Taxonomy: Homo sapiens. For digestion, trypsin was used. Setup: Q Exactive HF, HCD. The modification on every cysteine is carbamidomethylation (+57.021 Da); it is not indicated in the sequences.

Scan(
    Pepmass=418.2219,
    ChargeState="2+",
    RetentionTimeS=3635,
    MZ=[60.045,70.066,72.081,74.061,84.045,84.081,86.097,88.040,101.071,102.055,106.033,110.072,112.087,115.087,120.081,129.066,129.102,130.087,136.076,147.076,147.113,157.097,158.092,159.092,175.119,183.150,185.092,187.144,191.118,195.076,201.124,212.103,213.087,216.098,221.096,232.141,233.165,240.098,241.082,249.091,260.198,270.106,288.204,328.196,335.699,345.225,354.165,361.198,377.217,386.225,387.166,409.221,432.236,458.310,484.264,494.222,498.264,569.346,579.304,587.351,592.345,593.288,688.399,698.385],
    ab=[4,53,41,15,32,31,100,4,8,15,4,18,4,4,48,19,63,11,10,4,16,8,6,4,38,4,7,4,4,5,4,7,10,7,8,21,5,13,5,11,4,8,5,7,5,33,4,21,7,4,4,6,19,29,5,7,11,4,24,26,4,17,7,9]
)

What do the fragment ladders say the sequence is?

Precursor neutral mass is 834.429 Da (m/z 418.2219, charge state 2+).

y ladder (C-terminus first), start = water + proton (19.018):
y1 175.119: +156.101 = R
y2 288.204: +113.085 = L/I
y3 345.225: +57.021 = G
y4 458.310: +113.085 = L/I
y5 587.351: +129.041 = E
y6 688.399: +101.048 = T
Subtracting the last y ion from MH+: 147.04 = M(+15.99)

Record: peptide M[Oxidation]TEIGIR, matched; mass 834.427 Da, calculated. These steps cannot tell L from I.

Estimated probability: 99%
Labelled peaks: 74.061: immonium T | 84.045: immonium E-H2O | 86.097: immonium L/I | 102.055: immonium E | 112.087: immonium R-NH3 | 158.092: y1-NH3 | 175.119: y1 | 185.092: b2-CH4SO | 221.096: a2 | 249.091: b2 | 288.204: y2 | 328.196: y3-NH3 | 335.699: y6-H2O 2+ | 345.225: y3 | 386.225: prec-CH4SO 2+ | 458.310: y4 | 569.346: y5-H2O | 587.351: y5 | 688.399: y6